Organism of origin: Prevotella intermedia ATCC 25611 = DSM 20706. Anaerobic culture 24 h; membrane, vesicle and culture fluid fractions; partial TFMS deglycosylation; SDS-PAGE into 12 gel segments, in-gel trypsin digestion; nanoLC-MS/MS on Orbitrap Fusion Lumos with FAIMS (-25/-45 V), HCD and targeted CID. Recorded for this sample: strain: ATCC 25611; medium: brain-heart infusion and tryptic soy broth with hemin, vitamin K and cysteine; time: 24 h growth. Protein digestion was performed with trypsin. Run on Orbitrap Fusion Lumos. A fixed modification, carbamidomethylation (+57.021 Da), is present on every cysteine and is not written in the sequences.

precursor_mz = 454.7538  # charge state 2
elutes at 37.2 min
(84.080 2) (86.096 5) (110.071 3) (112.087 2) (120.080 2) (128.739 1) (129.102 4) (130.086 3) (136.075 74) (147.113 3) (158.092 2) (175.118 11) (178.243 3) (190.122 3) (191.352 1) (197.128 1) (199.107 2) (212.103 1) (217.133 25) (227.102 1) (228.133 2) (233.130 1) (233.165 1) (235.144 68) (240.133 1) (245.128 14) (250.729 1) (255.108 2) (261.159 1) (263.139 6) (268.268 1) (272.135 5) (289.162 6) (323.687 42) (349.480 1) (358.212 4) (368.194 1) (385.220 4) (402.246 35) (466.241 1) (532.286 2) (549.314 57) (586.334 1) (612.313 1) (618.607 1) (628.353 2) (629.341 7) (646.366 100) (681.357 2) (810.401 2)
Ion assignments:
86.10  L/I immonium
112.09  R-NH3 immonium
120.08  F immonium
136.08  Y immonium
158.09  y1-NH3
175.12  y1
197.13  int. VP
228.13  int. LN
233.17  int. FL-CO
235.14  a2
245.13  b2-H2O
261.16  int. FL
263.14  b2
272.14  y2-NH3
289.16  y2
323.69  y5++
358.21  int. PFL
385.22  y3-NH3
402.25  y3
532.29  y4-NH3
549.31  y4
629.34  y5-NH3
646.37  y5
Peptide call: YVPFLNR
Conf.: 99%
Not ruled out: n/a
Modified residues: none
Chemical formula: C44H65N11O10
Theoretical neutral mass: 907.4916 Da
Precursor error: +1.6 ppm
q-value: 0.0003